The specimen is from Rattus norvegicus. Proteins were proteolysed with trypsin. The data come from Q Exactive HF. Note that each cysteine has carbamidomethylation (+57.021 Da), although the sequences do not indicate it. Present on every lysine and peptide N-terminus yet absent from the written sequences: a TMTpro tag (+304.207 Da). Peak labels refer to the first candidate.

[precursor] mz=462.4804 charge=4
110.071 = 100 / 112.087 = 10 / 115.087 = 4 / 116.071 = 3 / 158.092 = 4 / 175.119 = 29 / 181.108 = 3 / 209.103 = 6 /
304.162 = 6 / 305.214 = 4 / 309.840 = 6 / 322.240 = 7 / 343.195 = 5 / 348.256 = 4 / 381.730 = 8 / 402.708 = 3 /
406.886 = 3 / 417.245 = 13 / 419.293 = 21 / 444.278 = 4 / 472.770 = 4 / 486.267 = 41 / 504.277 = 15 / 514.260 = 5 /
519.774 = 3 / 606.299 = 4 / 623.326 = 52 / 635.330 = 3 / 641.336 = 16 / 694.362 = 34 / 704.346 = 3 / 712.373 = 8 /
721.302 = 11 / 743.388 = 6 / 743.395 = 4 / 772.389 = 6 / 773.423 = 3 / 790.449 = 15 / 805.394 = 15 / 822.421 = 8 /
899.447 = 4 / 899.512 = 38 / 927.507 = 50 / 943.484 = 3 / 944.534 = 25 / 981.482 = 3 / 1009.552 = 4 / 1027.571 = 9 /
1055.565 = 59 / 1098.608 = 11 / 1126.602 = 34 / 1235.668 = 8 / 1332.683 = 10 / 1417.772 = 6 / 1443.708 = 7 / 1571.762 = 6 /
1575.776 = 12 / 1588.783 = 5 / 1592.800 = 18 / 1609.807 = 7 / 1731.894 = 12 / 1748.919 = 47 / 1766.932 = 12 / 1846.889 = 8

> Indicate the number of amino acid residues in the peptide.
Its length is 13 residues.

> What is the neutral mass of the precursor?
M = (m/z − 1.00728) × 4 = 1845.892 Da.

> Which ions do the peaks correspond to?
110.071 [H immonium]; 112.087 [R-17 immonium]; 158.092 [y1-17]; 175.119 [y1]; 181.108 [internal AH-28]; 209.103 [internal AH]; 304.162 [y2]; 305.214 [tag ion]; 309.840 [b6^3]; 417.245 [y3]; 486.267 [y4-98]; 519.774 [b7-17^2]; 623.326 [y5-98]; 694.362 [y6-98]; 721.302 [y5]; 773.423 [b5-17]; 790.449 [b5]; 822.421 [y7-98]; 899.512 [a6]; 927.507 [b6]; 1027.571 [a7]; 1055.565 [b7]; 1098.608 [a8]; 1126.602 [b8]; 1332.683 [b10-98]; 1846.889 [parent]

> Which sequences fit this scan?
GSRGQHQAHS[Phospho]LER (very high)

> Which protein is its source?
Myelin proteolipid protein (Plp1, P60203), residues 125 to 137; number of other genes with the same peptide: 1.

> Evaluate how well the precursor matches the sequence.
We calculate m/z 462.4803, so the error is +0.3 ppm.